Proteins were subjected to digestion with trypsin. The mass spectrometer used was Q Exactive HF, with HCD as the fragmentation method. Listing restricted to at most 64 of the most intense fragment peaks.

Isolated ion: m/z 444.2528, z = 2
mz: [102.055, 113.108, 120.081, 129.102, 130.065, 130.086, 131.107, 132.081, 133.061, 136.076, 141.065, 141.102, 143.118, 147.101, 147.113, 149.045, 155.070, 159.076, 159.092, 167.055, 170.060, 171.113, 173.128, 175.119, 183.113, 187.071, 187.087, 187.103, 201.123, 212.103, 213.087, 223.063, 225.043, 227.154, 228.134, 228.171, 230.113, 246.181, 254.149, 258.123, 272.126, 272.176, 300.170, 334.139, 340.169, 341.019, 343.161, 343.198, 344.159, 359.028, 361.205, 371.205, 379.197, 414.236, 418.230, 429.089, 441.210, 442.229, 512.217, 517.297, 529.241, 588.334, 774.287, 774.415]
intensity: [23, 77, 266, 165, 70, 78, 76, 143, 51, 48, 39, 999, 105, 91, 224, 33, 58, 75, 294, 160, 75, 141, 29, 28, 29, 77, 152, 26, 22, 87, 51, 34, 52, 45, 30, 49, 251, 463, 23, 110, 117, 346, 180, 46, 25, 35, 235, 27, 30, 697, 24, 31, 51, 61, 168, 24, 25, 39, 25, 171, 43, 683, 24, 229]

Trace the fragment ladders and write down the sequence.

For the precursor at m/z 444.2528 in charge state 2+, the neutral mass is 886.491 Da.

y ladder (C-terminus first), start = water + proton (19.018):
y1 147.113: +128.095 = K
y2 246.181: +99.068 = V
y3 361.205: +115.024 = D
y4 418.230: +57.025 = G
y5 517.297: +99.067 = V
y6 588.334: +71.037 = A
y7 774.415: +186.081 = W
Subtract the last y ion from the whole peptide (MH+): 113.08 = L/I

b series, read from the N-terminus, beginning at a proton (1.007):
b2 300.170: +299.163 = a gap consistent with L/I + W
b3 371.205: +71.035 = A

The matching peptide is IWAVGDVK; 886.491 Da is its calculated mass. Note that the steps do not separate L from I.

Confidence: 0.99
Fragment matches: 129.102 = y1-H2O; 130.086 = y1-NH3; 147.113 = y1; 159.092 = imm W; 228.134 = internal AVG; 228.171 = y2-H2O; 246.181 = y2; 272.126 = internal VGD; 272.176 = a2; 300.170 = b2; 343.161 = internal AVGD; 343.198 = y3-H2O; 361.205 = y3; 371.205 = b3; 379.197 = y7-NH3^2; 418.230 = y4; 517.297 = y5; 588.334 = y6; 774.415 = y7